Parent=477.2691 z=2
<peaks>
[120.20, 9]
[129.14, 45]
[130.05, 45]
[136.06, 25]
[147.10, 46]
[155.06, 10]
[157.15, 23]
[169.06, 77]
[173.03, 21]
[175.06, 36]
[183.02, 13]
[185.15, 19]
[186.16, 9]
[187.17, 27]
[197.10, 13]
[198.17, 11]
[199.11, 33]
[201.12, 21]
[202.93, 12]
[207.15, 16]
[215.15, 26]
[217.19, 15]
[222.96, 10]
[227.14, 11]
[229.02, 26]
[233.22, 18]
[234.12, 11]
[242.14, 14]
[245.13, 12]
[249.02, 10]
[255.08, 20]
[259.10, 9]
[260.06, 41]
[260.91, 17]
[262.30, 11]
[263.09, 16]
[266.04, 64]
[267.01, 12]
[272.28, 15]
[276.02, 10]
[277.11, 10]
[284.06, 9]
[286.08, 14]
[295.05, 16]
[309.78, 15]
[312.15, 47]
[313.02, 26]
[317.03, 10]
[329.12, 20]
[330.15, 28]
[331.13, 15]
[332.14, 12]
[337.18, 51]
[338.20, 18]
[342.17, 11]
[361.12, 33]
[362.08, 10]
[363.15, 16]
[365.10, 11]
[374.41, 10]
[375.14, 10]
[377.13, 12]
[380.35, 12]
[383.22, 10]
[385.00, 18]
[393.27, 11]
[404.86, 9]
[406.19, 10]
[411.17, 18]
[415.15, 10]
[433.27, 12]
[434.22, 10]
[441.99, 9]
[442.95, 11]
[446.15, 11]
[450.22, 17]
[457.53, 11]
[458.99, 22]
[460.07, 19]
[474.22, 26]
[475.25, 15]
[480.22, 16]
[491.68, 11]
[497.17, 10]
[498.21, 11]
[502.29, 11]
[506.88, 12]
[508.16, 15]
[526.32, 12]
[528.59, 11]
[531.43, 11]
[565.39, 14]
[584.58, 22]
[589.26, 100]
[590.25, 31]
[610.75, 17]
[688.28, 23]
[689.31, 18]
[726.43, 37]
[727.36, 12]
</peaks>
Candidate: [Gln->pyro-Glu]-QGPVDLTLK
Conf.: secure, 99%
Mods: cyclisation to pyroglutamate on the N-terminus | Molecular formula: C43H72N10O14 | Calculated mass: 952.5229 Da | Precursor mass error: +0.7 ppm | Species: Rattus norvegicus | Neutral mass: 952.524 Da | Residues the ladder does not order: Q1-G2
Marked peaks: 147.10 is y1, 169.06 is b2, 242.14 is y2-H2O, 249.02 is b3-NH3, 260.06 is y2, 266.04 is b3, 361.12 is y3, 362.08 is y3 M+1, 365.10 is b4, 474.22 is y4, 480.22 is b5, 589.26 is y5, 590.25 is y5 M+1, 688.28 is y6

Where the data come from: Biological source: Rattus norvegicus. Experimental condition: strain: Sprague Dawley; material: ventral tegmental area tissue; extract: RIPA lysate, SDS-PAGE in-gel trypsin digest. Spectra from Orbitrap Fusion Lumos. Fragment masses are of low resolution, good to about 0.5 m/z.